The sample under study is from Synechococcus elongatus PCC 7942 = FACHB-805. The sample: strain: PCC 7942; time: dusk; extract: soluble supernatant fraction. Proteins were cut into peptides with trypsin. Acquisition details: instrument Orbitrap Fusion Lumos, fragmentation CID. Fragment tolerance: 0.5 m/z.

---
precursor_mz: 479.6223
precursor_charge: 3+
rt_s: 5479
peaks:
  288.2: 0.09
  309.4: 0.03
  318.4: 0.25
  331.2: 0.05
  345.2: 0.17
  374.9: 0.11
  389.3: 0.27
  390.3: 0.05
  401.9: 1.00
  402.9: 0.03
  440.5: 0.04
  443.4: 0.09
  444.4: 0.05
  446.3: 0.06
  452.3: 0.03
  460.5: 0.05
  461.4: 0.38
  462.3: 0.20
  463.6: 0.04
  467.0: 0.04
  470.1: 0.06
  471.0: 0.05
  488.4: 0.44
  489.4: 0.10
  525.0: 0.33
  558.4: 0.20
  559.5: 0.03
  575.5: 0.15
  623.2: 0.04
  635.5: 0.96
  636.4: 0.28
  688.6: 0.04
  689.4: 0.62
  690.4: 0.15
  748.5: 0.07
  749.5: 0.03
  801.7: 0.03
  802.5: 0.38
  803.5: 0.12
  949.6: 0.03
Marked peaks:
- 288.2: y2
- 389.3: y3
- 488.4: y4
- 635.5: y5
- 318.4: y5²⁺
- 748.5: y6
- 374.9: y6²⁺
- 440.5: y7²⁺
- 558.4: b3
- 689.4: b4
- 345.2: b4²⁺
- 802.5: b5
- 401.9: b5²⁺
- 949.6: b6
- 525.0: b7²⁺
- 575.5: b8²⁺
- 309.4: y5-H2O²⁺
- 390.3: y3+i
- 489.4: y4+i
- 559.5: b3+i
- 636.4: y5+i
- 690.4: b4+i
- 749.5: y6+i
- 803.5: b5+i
Proposed peptides:
* (tmt)-LSQMLFVTLR [firm, 99%]
Modifications: a TMT 6/10/11-plex tag on the N-terminus; Precursor mass error: +1.9 ppm; Backbone bonds with an ion: 6 of 9